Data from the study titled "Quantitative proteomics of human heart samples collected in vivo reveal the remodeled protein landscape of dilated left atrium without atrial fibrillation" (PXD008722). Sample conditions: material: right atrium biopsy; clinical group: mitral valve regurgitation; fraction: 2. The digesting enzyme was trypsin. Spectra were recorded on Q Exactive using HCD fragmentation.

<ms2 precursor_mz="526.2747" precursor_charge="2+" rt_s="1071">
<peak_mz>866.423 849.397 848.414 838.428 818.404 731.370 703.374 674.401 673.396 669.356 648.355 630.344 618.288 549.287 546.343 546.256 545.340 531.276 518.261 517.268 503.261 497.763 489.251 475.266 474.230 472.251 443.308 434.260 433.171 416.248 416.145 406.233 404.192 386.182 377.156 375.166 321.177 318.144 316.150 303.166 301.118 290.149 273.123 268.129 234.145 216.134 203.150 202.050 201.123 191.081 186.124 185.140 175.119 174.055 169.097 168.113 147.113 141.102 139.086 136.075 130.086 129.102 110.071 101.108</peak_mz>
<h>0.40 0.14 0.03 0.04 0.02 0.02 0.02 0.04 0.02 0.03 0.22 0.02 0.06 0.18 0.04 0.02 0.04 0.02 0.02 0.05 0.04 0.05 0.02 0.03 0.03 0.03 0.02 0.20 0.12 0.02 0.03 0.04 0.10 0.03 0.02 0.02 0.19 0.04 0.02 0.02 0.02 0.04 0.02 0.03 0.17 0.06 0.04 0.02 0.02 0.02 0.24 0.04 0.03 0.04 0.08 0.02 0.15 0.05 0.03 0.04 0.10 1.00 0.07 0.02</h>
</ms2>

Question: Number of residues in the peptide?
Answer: Residues: 9.

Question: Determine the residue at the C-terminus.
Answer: Lysine [K].

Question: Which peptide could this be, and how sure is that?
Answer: GKW[Dioxidation]VDLSSK - fairly confident, 90%

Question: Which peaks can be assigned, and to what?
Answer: 101.11 [imm K]; 129.10 [y1-H2O]; 130.09 [y1-NH3]; 147.11 [y1]; 168.11 [b2-H2O]; 169.10 [b2-NH3]; 186.12 [b2]; 201.12 [int LS]; 216.13 [y2-H2O]; 234.15 [y2]; 290.15 [int W[Dioxidation]V-CO]; 303.17 [y3-H2O]; 316.15 [int DLS]; 318.14 [int W[Dioxidation]V]; 321.18 [y3]; 386.18 [b3-H2O]; 404.19 [b3]; 416.25 [y4-H2O]; 433.17 [int W[Dioxidation]VD]; 434.26 [y4]; 475.27 [a4]; 489.25 [y8-NH3^2]; 497.76 [y8^2]; 503.26 [b4]; 517.27 [precursor-H2O^2]; 531.28 [y5-H2O]; 546.26 [int W[Dioxidation]VDL]; 549.29 [y5]; 618.29 [b5]; 630.34 [y6-H2O]; 648.36 [y6]; 703.37 [a6]; 731.37 [b6]; 818.40 [b7]; 848.41 [y7-H2O]; 849.40 [y7-NH3]; 866.42 [y7]

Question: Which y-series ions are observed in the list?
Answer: y1, y2, y3, y4, y5, y6, y7 and y8.

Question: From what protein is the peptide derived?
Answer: Myosin-binding protein C, cardiac-type (MYBPC3, Q14896), residues 194 to 202.

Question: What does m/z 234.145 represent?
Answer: The peak at m/z 234.145 belongs to y2, i.e. the last 2 residues (SK), charge 1+.